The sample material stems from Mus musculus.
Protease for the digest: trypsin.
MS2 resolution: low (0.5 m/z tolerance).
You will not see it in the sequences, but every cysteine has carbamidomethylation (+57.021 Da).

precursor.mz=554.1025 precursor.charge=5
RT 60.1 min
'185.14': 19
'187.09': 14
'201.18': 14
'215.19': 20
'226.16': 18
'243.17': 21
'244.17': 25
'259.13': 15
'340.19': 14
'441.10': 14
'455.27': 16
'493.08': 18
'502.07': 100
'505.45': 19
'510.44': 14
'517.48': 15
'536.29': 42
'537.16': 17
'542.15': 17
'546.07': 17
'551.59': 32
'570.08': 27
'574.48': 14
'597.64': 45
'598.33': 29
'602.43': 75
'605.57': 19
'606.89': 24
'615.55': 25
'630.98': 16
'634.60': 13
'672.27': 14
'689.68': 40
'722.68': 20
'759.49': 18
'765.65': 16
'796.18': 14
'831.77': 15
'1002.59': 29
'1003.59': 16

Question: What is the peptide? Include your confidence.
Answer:
  ETLEEVFEKATFIKVPQNPHGKPK	high, 99%

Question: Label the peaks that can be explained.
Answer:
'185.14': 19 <unassigned>
'187.09': 14 <unassigned>
'201.18': 14 <unassigned>
'215.19': 20 <y4 2+>
'226.16': 18 <y2-H2O>
'243.17': 21 <unassigned>
'244.17': 25 <y2>
'259.13': 15 <unassigned>
'340.19': 14 <unassigned>
'441.10': 14 <unassigned>
'455.27': 16 <b4-H2O>
'493.08': 18 <unassigned>
'502.07': 100 <y9 2+>
'505.45': 19 <unassigned>
'510.44': 14 <unassigned>
'517.48': 15 <unassigned>
'536.29': 42 <unassigned>
'537.16': 17 <unassigned>
'542.15': 17 <unassigned>
'546.07': 17 <unassigned>
'551.59': 32 <y10 2+>
'570.08': 27 <unassigned>
'574.48': 14 <unassigned>
'597.64': 45 <y16 3+>
'598.33': 29 <unassigned>
'602.43': 75 <b5>
'605.57': 19 <unassigned>
'606.89': 24 <unassigned>
'615.55': 25 <y11 2+ or b16-H2O 3+>
'630.98': 16 <unassigned>
'634.60': 13 <unassigned>
'672.27': 14 <y12 2+>
'689.68': 40 <y18 3+>
'722.68': 20 <y19 3+>
'759.49': 18 <unassigned>
'765.65': 16 <y20 3+>
'796.18': 14 <y14 2+>
'831.77': 15 <y15 2+>
'1002.59': 29 <y9>
'1003.59': 16 <y9 M+1>

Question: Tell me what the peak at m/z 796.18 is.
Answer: At m/z 796.18 the ion is y14 2+, which denotes the last 14 residues (TFIKVPQNPHGKPK), charge 2+.

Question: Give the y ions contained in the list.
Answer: y2, y4, y9, y10, y12, y14, y15, y16, y18, y19 and y20.

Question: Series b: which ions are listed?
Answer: b5.

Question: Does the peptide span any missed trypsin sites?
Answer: The peptide has 2, after K9 and K14.